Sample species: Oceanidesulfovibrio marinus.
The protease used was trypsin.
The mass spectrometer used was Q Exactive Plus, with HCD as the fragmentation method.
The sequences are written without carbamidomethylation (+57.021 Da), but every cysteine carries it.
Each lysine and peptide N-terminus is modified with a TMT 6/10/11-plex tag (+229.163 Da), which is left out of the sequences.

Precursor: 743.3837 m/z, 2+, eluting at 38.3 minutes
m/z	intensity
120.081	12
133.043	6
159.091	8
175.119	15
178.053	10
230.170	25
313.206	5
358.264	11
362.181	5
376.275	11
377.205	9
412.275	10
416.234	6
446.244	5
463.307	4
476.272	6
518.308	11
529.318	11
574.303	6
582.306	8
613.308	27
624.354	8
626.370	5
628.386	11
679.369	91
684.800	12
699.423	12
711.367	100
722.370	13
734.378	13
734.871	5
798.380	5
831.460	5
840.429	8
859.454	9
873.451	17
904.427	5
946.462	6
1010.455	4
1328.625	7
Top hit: SEQIAN(+0.98)SFFGR - about even, 55%
Matched peaks: 613.308 (y5), 230.170 (intact tag), 873.451 (b6), 175.119 (y1), 734.378 (precursor-H2O 2+), 120.081 (F immonium), 574.303 (b3), 446.244 (b2), 734.871 (precursor-NH3 2+), 362.181 (y3-NH3)